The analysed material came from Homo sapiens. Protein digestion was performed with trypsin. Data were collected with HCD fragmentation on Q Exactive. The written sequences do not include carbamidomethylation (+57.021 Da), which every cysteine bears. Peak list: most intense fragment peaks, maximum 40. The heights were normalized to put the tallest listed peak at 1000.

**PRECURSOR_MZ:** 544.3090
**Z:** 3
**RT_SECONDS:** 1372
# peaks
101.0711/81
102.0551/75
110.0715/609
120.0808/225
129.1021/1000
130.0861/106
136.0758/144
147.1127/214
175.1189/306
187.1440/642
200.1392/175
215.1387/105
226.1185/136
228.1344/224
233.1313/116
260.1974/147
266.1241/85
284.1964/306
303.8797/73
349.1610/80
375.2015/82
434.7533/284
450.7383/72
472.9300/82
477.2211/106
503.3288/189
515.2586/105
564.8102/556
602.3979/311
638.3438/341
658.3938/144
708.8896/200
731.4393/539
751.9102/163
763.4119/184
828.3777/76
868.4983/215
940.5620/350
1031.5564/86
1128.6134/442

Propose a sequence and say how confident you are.
KNIFPYHEVTVKR
Certainty: 0.99
Next best: none in contention

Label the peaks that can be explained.
Imm-E at 102.0551; Imm-H at 110.0715; Imm-F at 120.0808; Imm-Y at 136.0758; y(1) at 175.1189; int NI-CO at 200.1392; b(2)-NH3 at 226.1185; int NI at 228.1344; int NIF at 375.2015; y(7) 2+ at 434.7533; b(7) 2+ at 450.7383; y(4) at 503.3288; b(8) 2+ at 515.2586; y(9) 2+ at 564.8102; y(5) at 602.3979; y(10) 2+ at 638.3438; y(6) at 731.4393; y(12) 2+ at 751.9102; b(6) at 763.4119; y(7) at 868.4983; y(8) at 1031.5564; y(9) at 1128.6134

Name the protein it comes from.
Glycogen debranching enzyme (AGL, P35573), residues 1303 to 1315.